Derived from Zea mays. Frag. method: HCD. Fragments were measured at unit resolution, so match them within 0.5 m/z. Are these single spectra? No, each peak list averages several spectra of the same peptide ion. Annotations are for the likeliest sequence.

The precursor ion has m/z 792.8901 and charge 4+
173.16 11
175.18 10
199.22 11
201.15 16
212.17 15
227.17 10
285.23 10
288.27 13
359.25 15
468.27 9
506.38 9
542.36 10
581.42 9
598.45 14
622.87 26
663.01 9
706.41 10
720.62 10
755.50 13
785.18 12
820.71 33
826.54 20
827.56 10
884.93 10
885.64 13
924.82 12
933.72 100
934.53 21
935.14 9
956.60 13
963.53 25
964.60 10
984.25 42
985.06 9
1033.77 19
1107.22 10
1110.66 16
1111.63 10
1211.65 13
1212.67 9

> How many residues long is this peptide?
28 amino acid residues.

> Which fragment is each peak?
175.18 y1+ | 288.27 y2+ | 755.50 y6+ | 826.54 y7+ | 963.53 y8+ | 1110.66 y9+ | 1211.65 y10+ | 663.01 y11++ | 720.62 y12++ | 785.18 y13++ | 820.71 y14++ | 884.93 y15++ | 933.72 y16++ | 622.87 y16+++ | 984.25 y17++ | 1033.77 y18++ | 1107.22 y19++ | 201.15 b2+ | 598.45 b6+ | 956.60 b9+ | 468.27 b5-NH3+ | 581.42 b6-NH3+ | 173.16 a2+ | 827.56 y7+ iso1 | 964.60 y8+ iso1 | 1111.63 y9+ iso1 | 1212.67 y10+ iso1

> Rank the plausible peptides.
AELGNIPNFFVTPEAEDLTFHANSHEIR
Assignment confidence: very strong

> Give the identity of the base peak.
The signal at m/z 933.72 corresponds to y16++, namely the last 16 residues (PEAEDLTFHANSHEIR), charge 2+.

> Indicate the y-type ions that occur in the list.
y1, y2, y6, y7, y8, y9, y10, y11, y12, y13, y14, y15, y16, y17, y18 and y19.

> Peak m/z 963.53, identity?
m/z 963.53 is y8+: the last 8 residues (HANSHEIR), charge 1+.

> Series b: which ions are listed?
b2, b6 and b9.